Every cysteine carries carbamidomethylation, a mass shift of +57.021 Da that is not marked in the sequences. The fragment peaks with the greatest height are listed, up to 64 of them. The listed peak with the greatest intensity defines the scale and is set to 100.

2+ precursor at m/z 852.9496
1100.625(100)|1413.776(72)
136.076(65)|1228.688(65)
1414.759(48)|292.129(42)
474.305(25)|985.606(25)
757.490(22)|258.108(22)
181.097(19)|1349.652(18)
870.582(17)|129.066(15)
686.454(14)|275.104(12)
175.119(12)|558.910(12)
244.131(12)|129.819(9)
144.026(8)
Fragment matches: 175.12 y1 +R, 474.31 y4 +SLV, 686.45 y6 +LV, 757.49 y7 +A, 870.58 y8 +I, 985.61 y9 +D, 1100.63 y10 +N(+0.98), 1228.69 y11 +Q, 1413.78 y13 +GQ, 292.13 b2 +YQ, 275.10 b2-17, 136.08 Y immonium
Peptide call: YQGQQN(+0.98)DIALVSLVR, almost certain, 99%
Measured neutral mass: 1703.885 Da

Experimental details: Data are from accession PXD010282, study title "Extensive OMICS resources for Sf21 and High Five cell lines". Organisms in this study: Spodoptera frugiperda and Trichoplusia ni. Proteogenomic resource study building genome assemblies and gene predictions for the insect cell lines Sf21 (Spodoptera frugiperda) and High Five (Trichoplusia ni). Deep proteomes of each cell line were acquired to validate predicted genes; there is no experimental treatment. Sample details: strain: High Five; material: cells; extract: tryptic peptides, high pH reversed-phase prefractionated; method: MaxQuant Andromeda peak list, HCD FTMS. Digestion: trypsin. Fragment m/z values are singly charged equivalents where a charge could be assigned, and as recorded otherwise.